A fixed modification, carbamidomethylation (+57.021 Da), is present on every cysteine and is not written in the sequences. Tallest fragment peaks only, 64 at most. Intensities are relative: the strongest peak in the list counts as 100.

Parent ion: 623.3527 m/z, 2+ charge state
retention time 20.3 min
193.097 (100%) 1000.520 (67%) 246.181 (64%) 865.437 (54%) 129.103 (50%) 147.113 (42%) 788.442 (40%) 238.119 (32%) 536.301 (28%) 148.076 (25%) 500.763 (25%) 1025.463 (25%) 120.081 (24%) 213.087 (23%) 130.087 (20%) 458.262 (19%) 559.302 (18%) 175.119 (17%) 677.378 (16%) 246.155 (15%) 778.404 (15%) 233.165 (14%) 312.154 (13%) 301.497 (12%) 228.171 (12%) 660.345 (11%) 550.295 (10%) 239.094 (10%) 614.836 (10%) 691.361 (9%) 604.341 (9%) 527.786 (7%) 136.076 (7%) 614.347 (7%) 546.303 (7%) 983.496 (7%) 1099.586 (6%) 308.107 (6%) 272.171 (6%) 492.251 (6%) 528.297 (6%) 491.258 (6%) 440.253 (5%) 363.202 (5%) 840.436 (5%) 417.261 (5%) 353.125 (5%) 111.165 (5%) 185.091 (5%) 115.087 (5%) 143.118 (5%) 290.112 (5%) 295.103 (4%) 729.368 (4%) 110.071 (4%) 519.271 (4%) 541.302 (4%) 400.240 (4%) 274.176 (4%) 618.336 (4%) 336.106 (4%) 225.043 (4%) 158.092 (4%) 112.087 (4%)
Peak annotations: [(1000.520, "b8"), (246.181, "y2"), (129.103, "y1-H2O"), (147.113, "y1"), (788.442, "b6"), (500.763, "b8 2+"), (120.081, "imm(F)"), (213.087, "int. PD"), (130.087, "y1-NH3"), (458.262, "y4"), (233.165, "a2"), (312.154, "int. PDV"), (228.171, "y2-H2O"), (660.345, "b5"), (550.295, "b9 2+"), (614.836, "precursor-NH3 2+"), (614.347, "precursor-H2O 2+"), (546.303, "b4"), (983.496, "b8-NH3"), (1099.586, "b9"), (492.251, "b8-NH3 2+"), (528.297, "b4-H2O"), (440.253, "y4-H2O"), (417.261, "b3"), (185.091, "int. PD-CO"), (112.087, "imm(R-NH3)")]
Possible sequences: {"FLRENKPDVK": "99%"}
Precursor error: +2.5 ppm
Explained intensity: 50%
Bond coverage: 6 of 9
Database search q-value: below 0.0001
Precursor neutral mass: 1244.691 Da

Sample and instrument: The sample is from Streptomyces peucetius subsp. caesius. The industrial Streptomyces peucetius strain G001 was engineered with aclarubicin and rhodomycin pathway genes and a dnrS deletion to produce N,N-dimethylated anthracyclines. Label-free quantitative proteomics of the engineered strain MAG304, grown in E1 medium and harvested after 2, 3 or 4 days, was used to check whether the P450 DoxA is abundant enough. Protein cleavage by trypsin. Fragmentation was carried out by HCD, with Q Exactive HF as the instrument.